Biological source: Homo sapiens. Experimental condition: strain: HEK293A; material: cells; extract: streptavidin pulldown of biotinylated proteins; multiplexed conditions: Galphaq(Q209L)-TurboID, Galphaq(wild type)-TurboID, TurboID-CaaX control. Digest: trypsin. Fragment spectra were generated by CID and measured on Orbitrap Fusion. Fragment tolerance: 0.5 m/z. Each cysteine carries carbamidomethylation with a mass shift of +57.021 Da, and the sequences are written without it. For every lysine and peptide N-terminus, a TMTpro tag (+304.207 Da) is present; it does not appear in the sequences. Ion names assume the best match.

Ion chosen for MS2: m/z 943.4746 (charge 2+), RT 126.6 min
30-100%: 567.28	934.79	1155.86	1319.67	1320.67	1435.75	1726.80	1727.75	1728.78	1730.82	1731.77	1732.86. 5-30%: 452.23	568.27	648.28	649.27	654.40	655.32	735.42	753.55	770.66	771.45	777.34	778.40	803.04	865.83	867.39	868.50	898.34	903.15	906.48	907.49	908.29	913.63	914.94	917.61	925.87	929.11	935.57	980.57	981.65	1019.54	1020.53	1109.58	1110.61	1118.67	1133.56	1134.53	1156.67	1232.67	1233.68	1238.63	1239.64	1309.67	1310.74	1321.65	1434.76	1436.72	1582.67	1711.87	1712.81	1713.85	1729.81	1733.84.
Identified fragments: y5 = 648.28, y6 = 777.34, y7 = 906.48, y8 = 1019.54, y9 = 1133.56, y10 = 1232.67, y11 = 1319.67, y12 = 1434.76, b1 = 452.23, b2 = 567.28, b3 = 654.40, b4 = 753.55, b5 = 867.39, b6 = 980.57, b7 = 1109.58, b8 = 1238.63, b9 = 1309.67, b11 = 1582.67, b12 = 1711.87, b4-H2O = 735.42, prec-H2O++ = 934.79, b2 13C = 568.27, y5 13C = 649.27, y6 13C = 778.40, b5 13C = 868.50, y7 13C = 907.49, b6 13C = 981.65, y9 13C = 1134.53, y10 13C = 1233.68, b9 13C = 1310.74, b12 13C = 1712.81
Possible peptides:
#1 FDSVNLEEACLER 99%
Mods: only the fixed ones
Error: +7.1 ppm
Bonds covered: 11 of 12
Species: Homo sapiens
Measured neutral mass: 1884.935 Da
Order taken from the database: C10-L11